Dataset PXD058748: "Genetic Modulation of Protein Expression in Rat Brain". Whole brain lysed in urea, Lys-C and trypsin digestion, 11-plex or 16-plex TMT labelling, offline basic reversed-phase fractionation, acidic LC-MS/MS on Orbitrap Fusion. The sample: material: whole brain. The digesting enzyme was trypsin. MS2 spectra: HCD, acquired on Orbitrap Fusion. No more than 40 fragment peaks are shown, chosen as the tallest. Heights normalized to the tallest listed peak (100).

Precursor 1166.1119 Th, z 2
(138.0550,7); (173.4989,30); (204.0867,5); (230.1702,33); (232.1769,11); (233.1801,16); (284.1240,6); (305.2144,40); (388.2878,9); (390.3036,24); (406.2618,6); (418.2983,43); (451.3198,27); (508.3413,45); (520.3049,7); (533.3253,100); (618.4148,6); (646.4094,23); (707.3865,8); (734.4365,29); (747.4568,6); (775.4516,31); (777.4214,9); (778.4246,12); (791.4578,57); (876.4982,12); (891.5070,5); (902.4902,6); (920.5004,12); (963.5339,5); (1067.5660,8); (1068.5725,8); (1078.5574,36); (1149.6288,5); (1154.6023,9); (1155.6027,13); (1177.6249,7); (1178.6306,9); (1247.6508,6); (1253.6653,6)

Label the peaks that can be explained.
m/z 451.32: y1 +K(tmtpro)
m/z 508.34: y2 +G
m/z 734.44: y4 +PE
m/z 791.46: y5 +G
m/z 920.50: y6 +E
m/z 1067.57: y7 +F
m/z 1154.60: y8 +S
m/z 1253.67: y9 +V
m/z 418.30: b1 +(tmtpro)-L
m/z 533.33: b2 +D
m/z 646.41: b3 +I
m/z 775.45: b4 +E
m/z 876.50: b5 +T
m/z 963.53: b6 +S
m/z 1078.56: b7 +D
m/z 1177.62: b8 +V
m/z 902.49: y6-H2O
m/z 390.30: a1
m/z 618.41: a3
m/z 747.46: a4
m/z 1149.63: a8
m/z 284.12: int(EGP)
m/z 305.21: cleaved tag
m/z 1068.57: y7 isotope
m/z 1155.60: y8 isotope
m/z 1178.63: b8 isotope

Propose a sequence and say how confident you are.
(tmtpro)-LDIETSDVSFEGPEGK(tmtpro)
Confidence in the match: 0.99
Could also be: n/a

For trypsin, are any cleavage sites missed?
No, none.